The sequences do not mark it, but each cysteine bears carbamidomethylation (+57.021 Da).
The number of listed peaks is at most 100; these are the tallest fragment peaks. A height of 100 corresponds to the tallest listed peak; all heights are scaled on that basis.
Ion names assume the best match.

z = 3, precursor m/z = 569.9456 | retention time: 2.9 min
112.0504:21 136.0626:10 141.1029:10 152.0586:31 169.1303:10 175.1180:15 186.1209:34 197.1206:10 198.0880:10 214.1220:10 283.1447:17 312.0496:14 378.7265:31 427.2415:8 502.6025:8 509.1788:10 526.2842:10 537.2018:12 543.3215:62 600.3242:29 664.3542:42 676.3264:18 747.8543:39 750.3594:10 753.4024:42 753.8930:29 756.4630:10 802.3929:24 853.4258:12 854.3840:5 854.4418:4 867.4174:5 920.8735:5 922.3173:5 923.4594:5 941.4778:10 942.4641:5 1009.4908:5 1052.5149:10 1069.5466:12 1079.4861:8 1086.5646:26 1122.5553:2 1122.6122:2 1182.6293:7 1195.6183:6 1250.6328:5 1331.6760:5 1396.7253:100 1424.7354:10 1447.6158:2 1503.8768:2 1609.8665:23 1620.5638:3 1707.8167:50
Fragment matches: 175.1180: y1 +R, 543.3215: y5, 378.7265: y7 2+ +GR, 1086.5646: y10 +QSD, 600.3242: y11 2+ +L, 664.3542: y13 2+ +GA, 747.8543: y14 2+ +S(+79.97), 214.1220: b2 +NV, 509.1788: b5 +S(+79.97)GA, 854.4418: y8-NH3, 427.2415: y8-H2O 2+, 941.4778: y9-NH3, 1069.5466: y10-NH3, 1182.6293: y11-NH3, 1396.7253: y14-H3PO4, 283.1447: b3-H3PO4, 854.3840: b9-H3PO4, 186.1209: a2, 1707.8167: precursor
Candidates:
1) NVS(+79.97)GALQSDGRPVATR (confidence 90%)
Modified residues: phosphorylation on S3 | Elemental formula: C66H115N24O27P | Matched intensity: 56% | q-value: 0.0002 | Measured neutral mass: 1706.815 Da | Stretches of unproven order: N1-V2, G4-A5, Q7-D9, G10-R11, P12-T15

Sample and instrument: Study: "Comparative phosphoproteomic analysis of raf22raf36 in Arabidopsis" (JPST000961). Sample: Arabidopsis thaliana. The proteins had been digested by trypsin. Measurements were performed with TripleTOF 5600 as the instrument.